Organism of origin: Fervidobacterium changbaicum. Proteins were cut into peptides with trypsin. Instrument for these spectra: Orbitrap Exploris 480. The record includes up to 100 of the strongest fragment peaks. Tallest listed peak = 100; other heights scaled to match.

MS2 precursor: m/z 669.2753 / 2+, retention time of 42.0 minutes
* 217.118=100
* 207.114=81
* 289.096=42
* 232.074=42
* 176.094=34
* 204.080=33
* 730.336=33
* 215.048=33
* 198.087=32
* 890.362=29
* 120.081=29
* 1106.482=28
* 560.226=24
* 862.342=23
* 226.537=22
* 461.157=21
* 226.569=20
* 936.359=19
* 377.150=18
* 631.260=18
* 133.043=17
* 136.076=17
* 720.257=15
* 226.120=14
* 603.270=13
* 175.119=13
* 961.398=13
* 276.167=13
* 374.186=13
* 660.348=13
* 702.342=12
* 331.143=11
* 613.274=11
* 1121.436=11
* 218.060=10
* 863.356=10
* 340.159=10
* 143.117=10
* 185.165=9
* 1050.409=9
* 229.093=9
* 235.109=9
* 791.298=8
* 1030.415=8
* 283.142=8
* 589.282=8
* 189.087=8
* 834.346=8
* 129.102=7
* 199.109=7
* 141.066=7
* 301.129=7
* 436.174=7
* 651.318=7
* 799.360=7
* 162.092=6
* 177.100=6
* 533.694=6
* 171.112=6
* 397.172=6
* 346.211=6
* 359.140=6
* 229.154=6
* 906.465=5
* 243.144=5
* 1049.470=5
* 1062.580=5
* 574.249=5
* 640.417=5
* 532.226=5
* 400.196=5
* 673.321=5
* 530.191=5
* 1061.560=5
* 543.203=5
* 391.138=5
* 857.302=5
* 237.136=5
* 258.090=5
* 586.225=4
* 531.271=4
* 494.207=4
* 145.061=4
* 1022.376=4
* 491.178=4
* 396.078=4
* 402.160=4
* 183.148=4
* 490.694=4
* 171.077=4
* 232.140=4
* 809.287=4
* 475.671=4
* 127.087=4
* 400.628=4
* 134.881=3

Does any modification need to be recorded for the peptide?
The answer is yes: carbamidomethylation on C2, carbamidomethylation on C5 and carbamidomethylation on C9.

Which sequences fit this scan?
AC[Carbamidomethyl]GIC[Carbamidomethyl]YHVC[Carbamidomethyl]PT
Est. probability: 0.99

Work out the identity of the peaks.
133.043: C(cam) immonium
136.076: Y immonium
199.109: y2-H2O
204.080: a2
217.118: y2
232.074: b2
289.096: b3
331.143: C[Carbamidomethyl]GI internal
359.140: y3-H2O
377.150: y3
400.196: YHV internal
461.157: C[Carbamidomethyl]YH internal
494.207: GIC[Carbamidomethyl]Y internal
560.226: C[Carbamidomethyl]YHV internal
613.274: y5
862.342: b7
936.359: y7
961.398: b8
1049.470: y8
1106.482: y9
1121.436: b9

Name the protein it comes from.
4Fe-4S dicluster domain-containing protein (CBS1_05670, A0AAE5XBQ8), residues 17 to 27.

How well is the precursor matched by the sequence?
The theoretical value, m/z 669.2754, yields a relative error of -0.2 ppm.